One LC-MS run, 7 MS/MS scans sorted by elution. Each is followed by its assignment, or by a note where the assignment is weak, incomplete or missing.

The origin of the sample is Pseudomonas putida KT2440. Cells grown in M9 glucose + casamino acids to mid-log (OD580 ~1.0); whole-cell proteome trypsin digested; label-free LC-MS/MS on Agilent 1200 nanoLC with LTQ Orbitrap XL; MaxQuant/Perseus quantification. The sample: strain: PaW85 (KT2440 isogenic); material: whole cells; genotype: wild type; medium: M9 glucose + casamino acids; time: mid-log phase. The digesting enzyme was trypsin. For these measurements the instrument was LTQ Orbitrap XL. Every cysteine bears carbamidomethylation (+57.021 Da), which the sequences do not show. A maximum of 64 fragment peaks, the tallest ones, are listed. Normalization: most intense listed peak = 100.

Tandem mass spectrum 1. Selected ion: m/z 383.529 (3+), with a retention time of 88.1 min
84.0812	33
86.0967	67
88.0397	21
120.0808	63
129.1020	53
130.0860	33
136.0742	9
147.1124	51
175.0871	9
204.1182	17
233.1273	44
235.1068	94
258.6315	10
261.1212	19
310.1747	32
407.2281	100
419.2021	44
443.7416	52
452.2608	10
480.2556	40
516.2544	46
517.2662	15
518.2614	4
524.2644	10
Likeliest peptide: DFRPPEPYK
Chance of being right: 0.99
Theoretical neutral mass: 1147.5662 Da; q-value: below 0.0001; Precursor neutral mass: 1147.565 Da
Peak assignments: 147.1124 = y1; 310.1747 = y2; 407.2281 = y3; 204.1182 = y3++; 443.7416 = y7++; 419.2021 = b3; 516.2544 = b4; 258.6315 = b4++; 129.1020 = y1-H2O; 130.0860 = y1-NH3; 518.2614 = y4-H2O; 88.0397 = a1; 235.1068 = a2; 233.1273 = int. PY-CO; 261.1212 = int. PY; 480.2556 = int. RPPE; 84.0812 = Imm-K-NH3; 120.0808 = Imm-F; 136.0742 = Imm-Y

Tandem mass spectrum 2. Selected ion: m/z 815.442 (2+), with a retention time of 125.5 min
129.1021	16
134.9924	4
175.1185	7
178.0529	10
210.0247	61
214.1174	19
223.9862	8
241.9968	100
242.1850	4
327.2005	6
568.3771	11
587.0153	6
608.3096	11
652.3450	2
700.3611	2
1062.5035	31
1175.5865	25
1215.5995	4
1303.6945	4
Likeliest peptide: GGVLKLGTEVVASEDR
Chance of being right: 0.90
Theoretical neutral mass: 1628.8733 Da; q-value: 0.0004; Precursor neutral mass: 1628.869 Da
Peak assignments: 175.1185 = y1; 1062.5035 = y10; 1175.5865 = y11; 1303.6945 = y12; 652.3450 = y12++; 214.1174 = b3; 327.2005 = b4; 568.3771 = b6

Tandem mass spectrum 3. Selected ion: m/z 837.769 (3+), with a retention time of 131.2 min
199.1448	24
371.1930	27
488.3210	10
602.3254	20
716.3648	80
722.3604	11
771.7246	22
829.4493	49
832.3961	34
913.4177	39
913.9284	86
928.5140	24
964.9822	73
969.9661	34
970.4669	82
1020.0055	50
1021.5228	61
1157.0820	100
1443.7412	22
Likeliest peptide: VVGDVIGKYHPHGDTAVYDTIVR
Chance of being right: 0.90
Theoretical neutral mass: 2510.2918 Da; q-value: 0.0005; Precursor neutral mass: 2510.285 Da
Peak assignments: 488.3210 = y4; 1443.7412 = y13; 722.3604 = y13++; 964.9822 = y17++; 1021.5228 = y18++; 1157.0820 = y21++; 771.7246 = y21+++; 199.1448 = b2; 371.1930 = b4

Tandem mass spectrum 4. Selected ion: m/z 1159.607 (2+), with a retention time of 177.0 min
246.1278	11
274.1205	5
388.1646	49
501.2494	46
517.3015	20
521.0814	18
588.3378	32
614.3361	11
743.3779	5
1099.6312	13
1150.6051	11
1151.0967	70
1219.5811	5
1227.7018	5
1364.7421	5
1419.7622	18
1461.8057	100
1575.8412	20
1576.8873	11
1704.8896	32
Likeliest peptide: CINLLENPHQGEILVAGEALK
Chance of being right: 0.99
Theoretical neutral mass: 2317.2100 Da; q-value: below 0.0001; Precursor neutral mass: 2317.199 Da
Peak assignments: 517.3015 = y5; 588.3378 = y6; 1099.6312 = y11; 1227.7018 = y12; 1364.7421 = y13; 1461.8057 = y14; 1575.8412 = y15; 1704.8896 = y16; 274.1205 = b2; 388.1646 = b3; 501.2494 = b4; 614.3361 = b5; 743.3779 = b6; 1219.5811 = b10; 246.1278 = a2; 1150.6051 = precursor-H2O++; 1151.0967 = precursor-NH3++

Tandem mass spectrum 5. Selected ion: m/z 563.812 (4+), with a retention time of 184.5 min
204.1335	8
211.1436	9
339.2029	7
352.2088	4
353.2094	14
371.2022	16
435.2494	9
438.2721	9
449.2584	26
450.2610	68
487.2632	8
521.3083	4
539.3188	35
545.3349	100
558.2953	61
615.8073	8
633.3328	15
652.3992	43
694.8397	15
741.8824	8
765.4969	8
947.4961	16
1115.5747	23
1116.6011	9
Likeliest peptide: TPGLAVILVGTDPASQVYVSHK
Chance of being right: 0.90
Theoretical neutral mass: 2251.2212 Da; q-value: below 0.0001; Precursor neutral mass: 2251.219 Da
Peak assignments: 371.2022 = y3; 633.3328 = y5; 947.4961 = y8; 1115.5747 = y10; 558.2953 = y10++; 615.8073 = y11++; 694.8397 = y13++; 539.3188 = b6; 652.3992 = b7; 765.4969 = b8; 521.3083 = b6-H2O; 339.2029 = int. PGLA; 438.2721 = int. PGLAV

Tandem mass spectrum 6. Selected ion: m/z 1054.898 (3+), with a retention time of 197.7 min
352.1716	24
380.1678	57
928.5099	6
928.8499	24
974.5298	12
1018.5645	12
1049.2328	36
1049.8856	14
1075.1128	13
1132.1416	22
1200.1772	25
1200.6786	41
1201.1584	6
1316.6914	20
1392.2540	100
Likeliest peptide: GGQHPTWHLLGQAQLAQLRPGAWLVNASR
Chance of being right: 0.60
Precursor neutral mass: 3161.672 Da
Peak assignments: 1018.5645 = y19++; 1075.1128 = y20++; 1200.1772 = y22++; 1392.2540 = y25++; 380.1678 = b4; 352.1716 = a4; 1049.2328 = precursor-NH3+++; 1200.6786 = y22++ M+1

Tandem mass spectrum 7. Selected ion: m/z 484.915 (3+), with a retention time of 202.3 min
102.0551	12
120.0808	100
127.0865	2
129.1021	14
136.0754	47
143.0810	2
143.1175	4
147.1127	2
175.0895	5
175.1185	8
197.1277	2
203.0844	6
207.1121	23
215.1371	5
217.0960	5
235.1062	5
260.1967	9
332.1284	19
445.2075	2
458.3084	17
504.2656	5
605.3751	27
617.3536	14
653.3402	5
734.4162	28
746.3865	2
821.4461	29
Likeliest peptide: AMEIVYELDELK
Chance of being right: 0.99
Theoretical neutral mass: 1451.7218 Da; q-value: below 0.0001; Precursor neutral mass: 1451.723 Da
Peak assignments: 147.1127 = y1; 260.1967 = y2; 504.2656 = y4; 617.3536 = y5; 746.3865 = y6; 203.0844 = b2; 332.1284 = b3; 445.2075 = b4; 129.1021 = y1-H2O; 175.0895 = a2; 102.0551 = Imm-E; 136.0754 = Imm-Y